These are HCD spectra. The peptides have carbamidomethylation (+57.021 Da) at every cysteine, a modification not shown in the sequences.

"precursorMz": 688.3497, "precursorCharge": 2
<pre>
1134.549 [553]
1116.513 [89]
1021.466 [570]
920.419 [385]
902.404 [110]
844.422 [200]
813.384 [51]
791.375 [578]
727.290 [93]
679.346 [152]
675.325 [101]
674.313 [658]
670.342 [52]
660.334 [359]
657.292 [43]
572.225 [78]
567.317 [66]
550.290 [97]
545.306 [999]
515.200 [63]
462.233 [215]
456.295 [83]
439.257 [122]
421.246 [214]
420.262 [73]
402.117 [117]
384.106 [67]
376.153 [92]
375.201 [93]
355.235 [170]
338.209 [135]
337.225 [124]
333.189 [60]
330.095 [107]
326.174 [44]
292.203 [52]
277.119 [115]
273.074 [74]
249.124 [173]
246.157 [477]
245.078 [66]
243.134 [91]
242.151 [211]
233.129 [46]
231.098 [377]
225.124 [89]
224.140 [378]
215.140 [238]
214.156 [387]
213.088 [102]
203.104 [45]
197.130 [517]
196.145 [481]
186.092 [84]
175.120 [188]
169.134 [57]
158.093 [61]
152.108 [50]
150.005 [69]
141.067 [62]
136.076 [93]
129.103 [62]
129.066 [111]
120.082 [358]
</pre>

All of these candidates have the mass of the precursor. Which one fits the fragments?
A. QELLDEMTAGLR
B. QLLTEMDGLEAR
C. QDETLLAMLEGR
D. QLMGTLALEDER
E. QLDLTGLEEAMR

Result: B, QLLTEMDGLEAR.

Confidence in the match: almost certain, 99%
Annotated peaks: 175.120 y(1) | 246.157 y(2) | 375.201 y(3) | 545.306 y(5) | 660.334 y(6) | 791.375 y(7) | 920.419 y(8) | 1021.466 y(9) | 1134.549 y(10) | 242.151 b(2) | 355.235 b(3) | 158.093 y(1)-NH3 | 902.404 y(8)-H2O | 224.140 b(2)-H2O | 225.124 b(2)-NH3 | 337.225 b(3)-H2O | 338.209 b(3)-NH3 | 439.257 b(4)-NH3 | 567.317 b(5)-H2O | 813.384 b(7)-H2O | 214.156 a(2) | 679.346 parent-H2O²⁺ | 197.130 LT-H2O internal | 203.104 TE-CO internal | 213.088 TE-H2O internal | 215.140 LT internal | 231.098 TE internal | 243.134 LE internal